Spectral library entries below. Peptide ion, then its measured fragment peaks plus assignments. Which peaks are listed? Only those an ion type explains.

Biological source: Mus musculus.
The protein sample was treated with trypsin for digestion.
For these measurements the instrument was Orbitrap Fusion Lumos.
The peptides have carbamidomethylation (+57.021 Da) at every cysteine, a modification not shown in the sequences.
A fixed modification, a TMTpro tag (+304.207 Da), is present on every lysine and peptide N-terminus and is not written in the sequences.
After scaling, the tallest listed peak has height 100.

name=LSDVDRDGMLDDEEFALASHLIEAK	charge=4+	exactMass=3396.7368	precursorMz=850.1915
         Product m/z    RelativeIntensity           Annotation
             110.071                   41           immonium H
             120.081                   23           immonium F
             197.103                    6       SH-CO internal
             223.155                    5       HL-CO internal
             225.098                    7          SH internal
             251.150                    6          HL internal
             296.135                    3         ASH internal
             305.214                    8            whole tag
             338.182                    5         SHL internal
             409.219                    3        LASH internal
             418.298                    9                  b1+
             451.320                   32                  y1+
             522.357                   29                  y2+
             620.357                   11                  b3+
             633.389                    4              y3-H2O+
             651.399                   34                  y3+
             719.427                    3                  b4+
             764.483                   46                  y4+
             834.451                    8                  b5+
             877.567                   18                  y5+
            1012.465                    3            b15-H2O++
            1014.627                    3                  y6+
            1105.579                   14                  b7+
            1145.572                    3              b8-NH3+
            1172.693                    3                  y8+
            1293.642                    7                  b9+
            1406.725                   10                 b10+
            1521.752                   26                 b11+
            1636.780                   43                 b12+
            1765.821                   33                 b13+
            1866.868                   14                 a14+
            1876.849                    5             b14-H2O+
            1894.864                  100                 b14+
            2013.936                   15                 a15+
            2041.932                   58                 b15+
            2084.974                    6                 a16+
            2094.956                    6             b16-H2O+
            2112.969                   93                 b16+
            2198.057                    7                 a17+
            2226.051                   31                 b17+
            2297.090                   21                 b18+
            2366.107                   22             b19-H2O+
            2384.122                   16                 b19+
Confidence: 0.99

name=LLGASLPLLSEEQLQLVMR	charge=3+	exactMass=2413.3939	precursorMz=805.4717
         Product m/z    RelativeIntensity           Annotation
             158.092                    3              y1-NH3+
             175.119                   18                  y1+
             183.149                   33       LP-CO internal
             201.123                    3          SL internal
             211.144                   29          LP internal
             217.082                    5          SE internal
             240.098                    4      EQ-H2O internal
             242.150                    7          QL internal
             258.108                    4          EQ internal
             289.133                    6              y2-NH3+
             305.215                    6            whole tag
             306.159                   18                  y2+
             324.228                    9         LPL internal
             341.219                    3         QLV internal
             346.125                    3         SEE internal
             355.234                    3         LQL internal
             390.304                    8                  a1+
             405.228                   16                  y3+
             411.260                    4        SLPL internal
             418.299                   34                  b1+
             474.183                    4        SEEQ internal
             518.312                   22                  y4+
             531.383                   29                  b2+
             588.404                   28                  b3+
             629.345                    5              y5-NH3+
             631.447                    7                  a4+
             646.371                   26                  y5+
             659.441                   40                  b4+
             669.348                    4      PLLSEE internal
             718.479                    9                  a5+
             728.463                   92              b5-H2O+
             746.473                  100                  b5+
             759.455                   24                  y6+
             831.562                   14                  a6+
             841.547                   61              b6-H2O+
             859.557                   86                  b6+
             870.489                    5              y7-NH3+
             887.513                   30                  y7+
             956.610                    9                  b7+
            1016.555                   39                  y8+
            1041.700                    3                  a8+
            1069.694                   15                  b8+
            1127.582                    6              y9-H2O+
            1145.598                   28                  y9+
            1182.778                    5                  b9+
            1214.614                   10             y10-H2O+
            1232.630                   87                 y10+
            1327.699                    7             y11-H2O+
            1345.713                   38                 y11+
            1458.797                   11                 y12+
            1537.832                    4             y13-H2O+
            1555.849                   33                 y13+
Confidence: 0.99

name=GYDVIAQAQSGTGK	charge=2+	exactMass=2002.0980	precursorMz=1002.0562
         Product m/z    RelativeIntensity           Annotation
             362.236                   21                  b1+
             451.319                   13                  y1+
             508.342                   19                  y2+
             609.388                   10                  y3+
             640.325                  100                  b3+
             666.410                   18                  y4+
             739.395                   47                  b4+
             753.439                   17                  y5+
             852.476                   24                  b5+
             923.515                   17                  b6+
            1122.609                   12                  b8+
Confidence: 0.99

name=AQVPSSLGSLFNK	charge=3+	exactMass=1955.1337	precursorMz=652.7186
         Product m/z    RelativeIntensity           Annotation
             120.081                   12           immonium F
             157.097                    2       PS-CO internal
             167.081                    3      PS-H2O internal
             173.128                    4       SL-CO internal
             185.092                    3          PS internal
             201.123                    3          SL internal
             240.134                    5     SLG-H2O internal
             254.114                   12     PSS-H2O internal
             258.145                    2         SLG internal
             272.124                    4         PSS internal
             305.214                   12            whole tag
             376.252                   10                  b1+
             442.229                    2       PSSLG internal
             451.320                   37                  y1+
             476.316                    2                  a2+
             504.310                   46                  b2+
             548.337                    5              y2-NH3+
             565.363                   32                  y2+
             575.384                   13                  a3+
             603.379                  100                  b3+
             695.405                    3              y3-NH3+
             700.431                    4                  b4+
             712.431                   32                  y3+
             769.452                    4              b5-H2O+
             787.463                    6                  b5+
             825.516                    3                  y4+
             846.499                    2                  a6+
             856.484                   22              b6-H2O+
             874.495                   13                  b6+
             912.547                    2                  y5+
             969.568                   10                  y6+
             987.578                    2                  b7+
            1044.600                    2                  b8+
            1113.621                   10              b9-H2O+
            1131.632                    3                  b9+
Confidence: 0.99

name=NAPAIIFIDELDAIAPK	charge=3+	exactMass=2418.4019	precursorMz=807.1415
         Product m/z    RelativeIntensity           Annotation
             120.081                   11           immonium F
             217.082                    1       DE-CO internal
             229.118                    3          ID internal
             233.165                    6       IF-CO internal
             245.077                    6          DE internal
             261.160                    6          IF internal
             300.155                    2         LDA internal
             305.214                    3            whole tag
             340.150                    2     IDE-H2O internal
             358.161                    6         IDE internal
             374.243                    1         IIF internal
             376.187                    9         FID internal
             419.257                    5                  b1+
             451.320                   16                  y1+
             462.300                    2                  a2+
             473.188                    3        DELD internal
             489.271                    2        IFID internal
             490.295                   14                  b2+
             505.229                    4        FIDE internal
             548.373                   70                  y2+
             587.347                    3                  b3+
             601.399                    2              y3-H2O+
             619.410                   27                  y3+
             630.389                    2                  a4+
             658.384                   44                  b4+
             732.494                    6                  y4+
             743.473                    8                  a5+
             771.468                  100                  b5+
             803.530                    2                  y5+
             856.558                    2                  a6+
             884.552                   91                  b6+
             918.557                    3                  y6+
            1003.625                    1                  a7+
            1031.620                   35                  b7+
            1144.704                   10                  b8+
            1259.731                    3                  b9+
            1388.771                    2                 b10+
Confidence: 0.99